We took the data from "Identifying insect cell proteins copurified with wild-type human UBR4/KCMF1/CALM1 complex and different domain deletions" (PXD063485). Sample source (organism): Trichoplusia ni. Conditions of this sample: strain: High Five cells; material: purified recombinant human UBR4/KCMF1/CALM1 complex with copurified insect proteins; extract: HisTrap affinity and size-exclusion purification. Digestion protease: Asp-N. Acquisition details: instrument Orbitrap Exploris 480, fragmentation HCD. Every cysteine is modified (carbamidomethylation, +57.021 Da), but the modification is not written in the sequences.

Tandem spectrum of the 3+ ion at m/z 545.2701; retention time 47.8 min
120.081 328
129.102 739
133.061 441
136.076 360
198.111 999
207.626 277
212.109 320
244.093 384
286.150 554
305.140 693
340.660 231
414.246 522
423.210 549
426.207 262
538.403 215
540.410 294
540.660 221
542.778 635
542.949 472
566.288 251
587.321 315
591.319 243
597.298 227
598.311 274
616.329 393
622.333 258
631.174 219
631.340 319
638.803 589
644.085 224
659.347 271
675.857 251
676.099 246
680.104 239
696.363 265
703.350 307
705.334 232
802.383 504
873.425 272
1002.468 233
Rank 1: DQFLKEAPTERHY
Estimated confidence: very strong
Modifications: none
Chemical formula: C73H108N20O23
Theoretical neutral mass: 1632.7896 Da
Precursor mass error: -0.7 ppm
Intensity explained: 18%
Protein: non-specific serine/threonine protein kinase (LOC113507599, A0A7E5WZD4)
Residues: 1013-1025
Taxon: Trichoplusia ni
Precursor neutral mass: 1632.788 Da
Residues whose order the peaks leave open: D1-Q2, L4-K5, T9-Y13
Identified fragments:
* 120.081 = F immonium
* 136.076 = Y immonium
* 244.093 = b2
* 622.333 = y10^2+
* 705.334 = y5
* 802.383 = y6
* 873.425 = y7
* 1002.468 = y8